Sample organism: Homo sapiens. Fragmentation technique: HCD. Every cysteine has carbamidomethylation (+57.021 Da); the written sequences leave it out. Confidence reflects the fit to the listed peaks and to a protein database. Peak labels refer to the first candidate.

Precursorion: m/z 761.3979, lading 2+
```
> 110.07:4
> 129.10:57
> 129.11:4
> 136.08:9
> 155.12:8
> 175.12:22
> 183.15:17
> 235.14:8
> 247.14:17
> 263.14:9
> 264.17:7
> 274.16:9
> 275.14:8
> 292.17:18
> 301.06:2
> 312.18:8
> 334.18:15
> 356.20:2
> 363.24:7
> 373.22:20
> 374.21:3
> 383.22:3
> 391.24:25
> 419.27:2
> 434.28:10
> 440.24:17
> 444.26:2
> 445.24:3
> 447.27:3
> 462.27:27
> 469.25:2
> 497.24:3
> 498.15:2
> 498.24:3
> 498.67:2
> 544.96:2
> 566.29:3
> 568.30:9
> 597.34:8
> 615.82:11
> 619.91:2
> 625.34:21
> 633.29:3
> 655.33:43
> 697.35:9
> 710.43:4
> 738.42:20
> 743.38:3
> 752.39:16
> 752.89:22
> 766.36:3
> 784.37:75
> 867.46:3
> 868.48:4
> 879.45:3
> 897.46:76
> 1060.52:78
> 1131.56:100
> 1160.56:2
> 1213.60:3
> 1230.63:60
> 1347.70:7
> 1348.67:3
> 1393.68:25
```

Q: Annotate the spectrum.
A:
- imm H, 110.07
- imm Y, 136.08
- y1, 175.12
- internal-YV-CO, 235.14
- internal-YV, 263.14
- a2, 264.17
- b2-H2O, 274.16
- b2-NH3, 275.14
- b2, 292.17
- y2, 312.18
- internal-YVA, 334.18
- a3, 363.24
- b3-H2O, 373.22
- b3-NH3, 374.21
- y3, 383.22
- b3, 391.24
- a4, 434.28
- y4, 440.24
- b4-H2O, 444.26
- b4-NH3, 445.24
- internal-VAYI, 447.27
- b4, 462.27
- internal-YVAY, 497.24
- y10(2+), 566.29
- y5, 568.30
- a5, 597.34
- y11(2+), 615.82
- b5, 625.34
- y6, 655.33
- y12(2+), 697.35
- a6, 710.43
- b6, 738.42
- precursor-H2O(2+), 752.39
- precursor-NH3(2+), 752.89
- y7-H2O, 766.36
- y7, 784.37
- b7, 867.46
- y8-H2O, 879.45
- y8, 897.46
- y9, 1060.52
- y10, 1131.56
- y11-NH3, 1213.60
- y11, 1230.63

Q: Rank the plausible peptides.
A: KYVAYIESQGAHR [0.99]